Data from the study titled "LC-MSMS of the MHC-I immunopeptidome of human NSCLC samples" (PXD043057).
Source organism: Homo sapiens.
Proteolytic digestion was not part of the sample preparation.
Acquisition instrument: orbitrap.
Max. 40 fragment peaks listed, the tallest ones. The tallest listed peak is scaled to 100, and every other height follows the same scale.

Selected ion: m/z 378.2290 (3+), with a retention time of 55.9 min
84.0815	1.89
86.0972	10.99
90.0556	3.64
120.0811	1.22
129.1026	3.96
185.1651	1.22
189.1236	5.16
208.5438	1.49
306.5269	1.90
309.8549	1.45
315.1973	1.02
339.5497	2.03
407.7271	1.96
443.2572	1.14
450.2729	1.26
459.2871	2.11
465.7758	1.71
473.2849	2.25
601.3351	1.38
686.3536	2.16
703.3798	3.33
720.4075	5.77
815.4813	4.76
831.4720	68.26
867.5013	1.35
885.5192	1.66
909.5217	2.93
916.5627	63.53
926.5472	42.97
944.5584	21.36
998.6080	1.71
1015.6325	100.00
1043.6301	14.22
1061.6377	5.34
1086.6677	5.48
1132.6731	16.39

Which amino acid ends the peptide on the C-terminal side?
It is alanine (A).

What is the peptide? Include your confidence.
RRFWGKIVA
ID confidence: secure

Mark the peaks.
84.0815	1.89 imm K-17
86.0972	10.99 imm L/I
90.0556	3.64 y_1
120.0811	1.22 imm F
129.1026	3.96 ?
185.1651	1.22 ?
189.1236	5.16 y_2
208.5438	1.49 ?
306.5269	1.90 ?
309.8549	1.45 ?
315.1973	1.02 ?
339.5497	2.03 ?
407.7271	1.96 b_6-17^2+
443.2572	1.14 b_3-17
450.2729	1.26 ?
459.2871	2.11 ?
465.7758	1.71 ?
473.2849	2.25 ?
601.3351	1.38 ?
686.3536	2.16 b_5-17
703.3798	3.33 b_5
720.4075	5.77 ?
815.4813	4.76 ?
831.4720	68.26 b_6
867.5013	1.35 ?
885.5192	1.66 ?
909.5217	2.93 ?
916.5627	63.53 a_7
926.5472	42.97 b_7-18
944.5584	21.36 b_7
998.6080	1.71 ?
1015.6325	100.00 a_8
1043.6301	14.22 b_8
1061.6377	5.34 ?
1086.6677	5.48 ?
1132.6731	16.39 precursor